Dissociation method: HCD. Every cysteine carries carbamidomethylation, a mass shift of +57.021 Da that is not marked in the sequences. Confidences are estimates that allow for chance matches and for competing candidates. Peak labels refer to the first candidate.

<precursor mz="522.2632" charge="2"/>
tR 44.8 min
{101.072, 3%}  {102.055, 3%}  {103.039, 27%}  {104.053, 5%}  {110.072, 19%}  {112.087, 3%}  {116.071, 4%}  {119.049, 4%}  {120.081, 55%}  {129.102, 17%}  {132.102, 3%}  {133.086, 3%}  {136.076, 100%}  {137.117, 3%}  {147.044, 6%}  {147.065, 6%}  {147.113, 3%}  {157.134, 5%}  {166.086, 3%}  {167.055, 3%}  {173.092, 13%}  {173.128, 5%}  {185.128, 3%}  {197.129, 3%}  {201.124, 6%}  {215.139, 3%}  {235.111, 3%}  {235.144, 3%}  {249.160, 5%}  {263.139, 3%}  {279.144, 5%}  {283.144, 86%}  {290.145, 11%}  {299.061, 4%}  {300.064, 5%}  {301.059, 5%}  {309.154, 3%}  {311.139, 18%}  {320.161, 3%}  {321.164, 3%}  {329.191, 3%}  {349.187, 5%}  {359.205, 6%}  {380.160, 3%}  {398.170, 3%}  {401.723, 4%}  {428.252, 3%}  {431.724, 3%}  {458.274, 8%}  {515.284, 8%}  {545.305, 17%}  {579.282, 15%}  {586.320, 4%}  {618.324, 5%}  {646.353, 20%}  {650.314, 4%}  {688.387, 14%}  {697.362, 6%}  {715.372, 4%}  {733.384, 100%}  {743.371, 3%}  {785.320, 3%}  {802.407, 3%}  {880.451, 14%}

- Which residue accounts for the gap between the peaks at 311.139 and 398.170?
  Gap: 87.031 | Match: serine (S) | Residue mass: 87.032

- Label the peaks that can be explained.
  116.071 y1 | 359.205 y3 | 458.274 y4 | 545.305 y5 | 646.353 y6 | 733.384 y7 | 880.451 y8 | 311.139 b2 | 398.170 b3 | 715.372 y7-H2O | 431.724 y8-H2O^2+ | 380.160 b3-H2O | 283.144 a2 | 112.087 imm R-NH3 | 120.081 imm F | 136.076 imm Y

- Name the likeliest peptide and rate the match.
  YFSTSVSRP
Conf.: 0.99

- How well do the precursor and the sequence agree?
  The calculated m/z equals 522.2615; accordingly, the error equals +3.3 ppm.

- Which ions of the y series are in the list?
  y1, y3, y4, y5, y6, y7 and y8.